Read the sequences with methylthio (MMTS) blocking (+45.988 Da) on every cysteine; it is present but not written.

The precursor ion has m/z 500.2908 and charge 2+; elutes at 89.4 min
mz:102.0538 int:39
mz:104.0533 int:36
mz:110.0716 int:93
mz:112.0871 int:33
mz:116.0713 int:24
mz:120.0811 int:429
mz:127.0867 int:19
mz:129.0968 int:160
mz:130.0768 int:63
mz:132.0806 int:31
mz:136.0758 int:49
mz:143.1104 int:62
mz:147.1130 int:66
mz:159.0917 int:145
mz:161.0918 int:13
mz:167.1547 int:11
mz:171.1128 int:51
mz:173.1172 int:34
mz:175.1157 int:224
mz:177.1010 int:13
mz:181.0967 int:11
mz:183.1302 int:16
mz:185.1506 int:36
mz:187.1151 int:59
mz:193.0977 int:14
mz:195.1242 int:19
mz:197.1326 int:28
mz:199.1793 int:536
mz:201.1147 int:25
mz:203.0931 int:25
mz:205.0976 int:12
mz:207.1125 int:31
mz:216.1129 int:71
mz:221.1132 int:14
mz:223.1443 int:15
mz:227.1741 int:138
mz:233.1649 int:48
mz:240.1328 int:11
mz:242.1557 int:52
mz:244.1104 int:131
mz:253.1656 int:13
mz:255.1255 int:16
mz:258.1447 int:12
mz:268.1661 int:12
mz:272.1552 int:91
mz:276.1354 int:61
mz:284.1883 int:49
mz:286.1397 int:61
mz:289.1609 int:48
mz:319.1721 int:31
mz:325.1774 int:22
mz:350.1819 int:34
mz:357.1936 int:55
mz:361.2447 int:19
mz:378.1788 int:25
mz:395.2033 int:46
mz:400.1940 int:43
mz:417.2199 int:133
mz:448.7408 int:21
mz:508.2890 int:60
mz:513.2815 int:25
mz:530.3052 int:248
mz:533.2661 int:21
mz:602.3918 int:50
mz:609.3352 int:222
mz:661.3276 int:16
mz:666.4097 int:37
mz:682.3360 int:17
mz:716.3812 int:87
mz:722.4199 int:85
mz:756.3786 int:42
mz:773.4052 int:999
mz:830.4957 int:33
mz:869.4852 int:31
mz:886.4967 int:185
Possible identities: {"LLGWIQNR": "secure, 99%"}
PTMs: none | Precursor mass error: +0.9 ppm | Matched intensity: 52% | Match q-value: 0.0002 | Protein's organism: Gallus gallus | Precursor neutral mass: 998.567 Da | Residues the ladder does not order: none
Fragment matches: 175.1157 y1, 289.1609 y2, 417.2199 y3, 530.3052 y4, 716.3812 y5, 773.4052 y6, 886.4967 y7, 227.1741 b2, 400.1940 y3-NH3, 513.2815 y4-NH3, 350.1819 y5-NH3^2+, 756.3786 y6-NH3, 199.1793 a2, 171.1128 int(LG), 357.1936 int(LGW), 112.0871 Imm-R-NH3, 159.0917 Imm-W

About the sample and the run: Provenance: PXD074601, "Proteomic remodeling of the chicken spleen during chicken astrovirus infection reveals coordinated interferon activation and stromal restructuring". Species: Gallus gallus. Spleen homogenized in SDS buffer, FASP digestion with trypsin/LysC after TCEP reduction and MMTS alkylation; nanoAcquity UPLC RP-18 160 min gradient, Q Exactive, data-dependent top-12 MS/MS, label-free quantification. Sample details: strain: specific-pathogen-free White Leghorn; material: spleen; time: 4 days post-infection. Peptides were generated by digestion with trypsin. Measured on Q Exactive.